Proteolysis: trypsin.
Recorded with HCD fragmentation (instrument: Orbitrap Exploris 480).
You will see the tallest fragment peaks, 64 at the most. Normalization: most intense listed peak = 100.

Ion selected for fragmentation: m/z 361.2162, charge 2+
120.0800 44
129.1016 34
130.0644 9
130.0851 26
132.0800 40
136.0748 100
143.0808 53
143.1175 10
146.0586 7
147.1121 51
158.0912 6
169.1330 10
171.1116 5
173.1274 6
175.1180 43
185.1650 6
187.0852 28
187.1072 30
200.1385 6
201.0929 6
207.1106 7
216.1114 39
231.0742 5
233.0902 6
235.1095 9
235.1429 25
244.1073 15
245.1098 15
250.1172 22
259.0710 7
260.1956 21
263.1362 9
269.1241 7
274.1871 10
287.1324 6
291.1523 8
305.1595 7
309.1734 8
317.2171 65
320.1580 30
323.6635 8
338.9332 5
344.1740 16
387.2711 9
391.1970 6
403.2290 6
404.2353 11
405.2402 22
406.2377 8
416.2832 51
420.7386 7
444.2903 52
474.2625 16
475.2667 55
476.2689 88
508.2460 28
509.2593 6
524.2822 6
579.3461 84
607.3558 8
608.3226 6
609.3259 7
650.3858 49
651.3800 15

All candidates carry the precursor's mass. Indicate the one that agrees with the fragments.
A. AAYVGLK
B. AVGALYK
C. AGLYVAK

Candidate A: AAYVGLK.

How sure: high, 99%
Identified fragments:
y_1: 147.1121
y_2: 260.1956
y_3: 317.2171
y_4: 416.2832
y_5: 579.3461
y_6: 650.3858
b_2: 143.0808
y_1-H2O: 129.1016
y_1-NH3: 130.0851
internal-YVG: 320.1580
internal-AYVG: 391.1970
imm Y: 136.0748